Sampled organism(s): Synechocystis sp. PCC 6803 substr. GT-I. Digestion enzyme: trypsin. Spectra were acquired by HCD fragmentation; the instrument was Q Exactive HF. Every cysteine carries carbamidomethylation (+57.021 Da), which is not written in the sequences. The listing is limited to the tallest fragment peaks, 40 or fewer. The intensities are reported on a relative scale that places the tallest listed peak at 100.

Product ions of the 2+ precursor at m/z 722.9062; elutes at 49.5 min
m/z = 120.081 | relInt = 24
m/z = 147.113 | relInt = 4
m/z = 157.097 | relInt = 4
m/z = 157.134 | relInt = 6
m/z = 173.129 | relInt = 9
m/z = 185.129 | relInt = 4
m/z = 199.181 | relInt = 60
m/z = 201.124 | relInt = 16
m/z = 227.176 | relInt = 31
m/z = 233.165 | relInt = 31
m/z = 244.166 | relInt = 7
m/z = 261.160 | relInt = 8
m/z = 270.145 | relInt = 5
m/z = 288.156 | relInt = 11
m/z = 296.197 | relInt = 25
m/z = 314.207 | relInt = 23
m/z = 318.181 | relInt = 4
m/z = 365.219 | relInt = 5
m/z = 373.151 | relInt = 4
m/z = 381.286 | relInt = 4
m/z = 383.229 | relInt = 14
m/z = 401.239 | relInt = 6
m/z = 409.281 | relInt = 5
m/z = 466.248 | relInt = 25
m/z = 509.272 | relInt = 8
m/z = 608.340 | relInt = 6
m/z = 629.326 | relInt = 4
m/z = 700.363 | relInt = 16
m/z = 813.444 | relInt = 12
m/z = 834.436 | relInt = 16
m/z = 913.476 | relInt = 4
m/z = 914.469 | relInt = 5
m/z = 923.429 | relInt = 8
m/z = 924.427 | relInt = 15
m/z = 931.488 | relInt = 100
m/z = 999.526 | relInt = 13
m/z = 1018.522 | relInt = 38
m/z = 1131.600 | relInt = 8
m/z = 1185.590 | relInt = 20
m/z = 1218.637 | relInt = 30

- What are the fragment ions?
  120.081 -> imm(F), 147.113 -> y1, 173.129 -> internal-IS-CO, 199.181 -> a2, 201.124 -> internal-IS, 227.176 -> b2, 270.145 -> internal-SLS-H2O, 288.156 -> internal-SLS, 296.197 -> b3-H2O, 314.207 -> b3, 401.239 -> internal-ISLS, 409.281 -> b4-H2O, 466.248 -> y8++, 509.272 -> y4, 608.340 -> y5, 834.436 -> y7, 913.476 -> y8-H2O, 914.469 -> y8-NH3, 931.488 -> y8, 1018.522 -> y9, 1131.600 -> y10, 1218.637 -> y11

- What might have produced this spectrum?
  LISLSPPEVNTFK (prob. 99%)